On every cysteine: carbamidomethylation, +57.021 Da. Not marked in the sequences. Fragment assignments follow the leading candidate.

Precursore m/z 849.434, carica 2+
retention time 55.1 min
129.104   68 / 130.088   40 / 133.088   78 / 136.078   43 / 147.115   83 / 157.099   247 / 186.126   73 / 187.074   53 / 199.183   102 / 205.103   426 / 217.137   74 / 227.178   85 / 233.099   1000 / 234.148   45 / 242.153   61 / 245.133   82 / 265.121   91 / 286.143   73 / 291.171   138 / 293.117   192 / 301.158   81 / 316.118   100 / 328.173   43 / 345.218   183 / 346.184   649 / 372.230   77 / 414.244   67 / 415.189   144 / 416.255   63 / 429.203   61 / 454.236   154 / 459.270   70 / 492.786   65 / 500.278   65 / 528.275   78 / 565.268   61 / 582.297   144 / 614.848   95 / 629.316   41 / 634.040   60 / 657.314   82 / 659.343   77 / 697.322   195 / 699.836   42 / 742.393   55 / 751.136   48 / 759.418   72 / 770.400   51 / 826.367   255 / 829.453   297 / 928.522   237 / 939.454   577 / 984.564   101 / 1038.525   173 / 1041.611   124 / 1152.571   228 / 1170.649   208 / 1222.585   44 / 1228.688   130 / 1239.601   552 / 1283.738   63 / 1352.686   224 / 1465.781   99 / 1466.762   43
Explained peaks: [(129.104, "y1-18"), (130.088, "y1-17"), (136.078, "Imm-Y"), (147.115, "y1"), (199.183, "int(LL-28)"), (205.103, "a2"), (227.178, "int(LL)"), (233.099, "b2"), (234.148, "y2"), (245.133, "int(ML)"), (291.171, "y3"), (328.173, "b3-18"), (346.184, "b3"), (454.236, "y4"), (459.270, "b4"), (565.268, "y5-17"), (582.297, "y5"), (697.322, "y6"), (742.393, "b7-17"), (759.418, "b7"), (826.367, "y7"), (939.454, "y8"), (1038.525, "y9"), (1152.571, "y10"), (1222.585, "y11-17"), (1239.601, "y11"), (1352.686, "y12"), (1465.781, "y13")]
First choice: TMLLSNVLEDQYGSK [0.99]
Chemical formula: C73H120N18O26S
Calculated monoisotopic mass: 1696.8342 Da
Share of listed intensity explained: 61%
Bonds covered: 13 of 14
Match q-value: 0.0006
Protein: Foldase protein PrsA (prsA, A0AAW9K2S6)
Specificity: one end was not made by the enzyme
Residues whose order the peaks leave open: T1-M2

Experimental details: Sample details: material: bacterial cells; medium: meat simulation medium; time: exponential growth phase. Protein cleavage by trypsin. Acquisition: HCD on Q Exactive HF-X.